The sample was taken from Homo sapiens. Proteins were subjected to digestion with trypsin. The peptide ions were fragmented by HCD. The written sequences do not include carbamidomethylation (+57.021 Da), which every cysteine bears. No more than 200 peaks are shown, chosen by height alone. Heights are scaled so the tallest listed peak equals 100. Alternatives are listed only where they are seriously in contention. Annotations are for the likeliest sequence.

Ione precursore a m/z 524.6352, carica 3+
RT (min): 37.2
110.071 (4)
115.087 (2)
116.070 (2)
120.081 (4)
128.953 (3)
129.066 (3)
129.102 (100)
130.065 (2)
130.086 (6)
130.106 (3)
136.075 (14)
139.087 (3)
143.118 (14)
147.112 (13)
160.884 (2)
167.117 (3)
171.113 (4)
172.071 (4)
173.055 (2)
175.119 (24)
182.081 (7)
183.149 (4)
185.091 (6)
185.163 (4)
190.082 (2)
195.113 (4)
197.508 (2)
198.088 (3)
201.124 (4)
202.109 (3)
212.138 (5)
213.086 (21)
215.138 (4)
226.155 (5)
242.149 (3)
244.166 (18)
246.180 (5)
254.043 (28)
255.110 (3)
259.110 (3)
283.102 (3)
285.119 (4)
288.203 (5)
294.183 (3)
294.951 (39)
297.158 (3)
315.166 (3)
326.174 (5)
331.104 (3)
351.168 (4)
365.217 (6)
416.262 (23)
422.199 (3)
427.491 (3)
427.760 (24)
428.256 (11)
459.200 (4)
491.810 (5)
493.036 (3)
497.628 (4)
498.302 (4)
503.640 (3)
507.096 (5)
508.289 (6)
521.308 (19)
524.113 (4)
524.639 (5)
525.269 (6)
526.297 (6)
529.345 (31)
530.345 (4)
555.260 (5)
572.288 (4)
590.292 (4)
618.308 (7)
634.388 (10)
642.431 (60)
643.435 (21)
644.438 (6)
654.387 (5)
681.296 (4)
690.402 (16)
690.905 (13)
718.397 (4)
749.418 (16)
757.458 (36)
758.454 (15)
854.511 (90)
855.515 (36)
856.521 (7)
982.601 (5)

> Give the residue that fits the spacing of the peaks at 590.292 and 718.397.
The separation is 128.105, consistent with lysine (K) at residue mass 128.095.

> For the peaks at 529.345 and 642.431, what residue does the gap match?
The gap amounts to 113.086; the matching residue is leucine or isoleucine (L/I) at residue mass 113.084.

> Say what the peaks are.
y7 (854.511), y5 (642.431), y6 (757.458), y7 13C (855.515), y4 (529.345), y7++ (427.760), y1 (175.119), y3 (416.262), y5 13C (643.435), a6 (690.402), y6 13C (758.454), y7 13C2 (856.521), y5 13C2 (644.438), b5-CH4SO (526.297), b2-CH4SO (212.138), int PDL (326.174), y8 (982.601), y8++ (491.810), y2 (288.203), p+++ (524.639), b6 (718.397), y4 13C (530.345), b5 (590.292), b4-H2O (459.200), b5-H2O (572.288), int NSI (315.166), int NSI-H2O (297.158), b2-NH3 (259.110)

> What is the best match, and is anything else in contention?
KM[Oxidation]NSIKPDLIQLR, 99%

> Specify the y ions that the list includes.
y1, y2, y3, y4, y5, y6, y7 and y8.

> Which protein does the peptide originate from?
Phosphatidylinositol 3-kinase regulatory subunit gamma (PIK3R3, Q92569), residues 294 to 306.

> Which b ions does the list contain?
b5 and b6.